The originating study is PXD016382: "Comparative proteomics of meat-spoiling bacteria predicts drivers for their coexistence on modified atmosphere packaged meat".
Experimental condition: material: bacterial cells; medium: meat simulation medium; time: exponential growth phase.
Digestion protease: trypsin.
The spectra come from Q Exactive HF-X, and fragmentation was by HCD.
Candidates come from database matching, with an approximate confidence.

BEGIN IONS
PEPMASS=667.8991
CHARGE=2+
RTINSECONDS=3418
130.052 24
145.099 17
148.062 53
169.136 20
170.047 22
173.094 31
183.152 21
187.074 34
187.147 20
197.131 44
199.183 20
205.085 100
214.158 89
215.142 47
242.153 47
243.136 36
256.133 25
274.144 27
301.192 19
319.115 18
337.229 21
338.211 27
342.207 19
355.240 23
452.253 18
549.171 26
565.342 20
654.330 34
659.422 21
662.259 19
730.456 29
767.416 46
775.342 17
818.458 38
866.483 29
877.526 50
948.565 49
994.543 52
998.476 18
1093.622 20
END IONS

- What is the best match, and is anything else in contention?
  TATLAFASQLLAK, 99%

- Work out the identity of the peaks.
  y8 = 877.53 | y9 = 948.57 | b2 = 173.09 | y7 = 730.46 | b3 = 274.14 | b3-H2O = 256.13 | y6 = 659.42 | a2 = 145.10
Probable co-eluting peptide: ELVGAVLSFTSGR (2+), giving b2 = 243.14 | b3 = 342.21 | y6 = 654.33 | y7 = 767.42 | y8 = 866.48 | y10 = 994.54 | y11 = 1093.62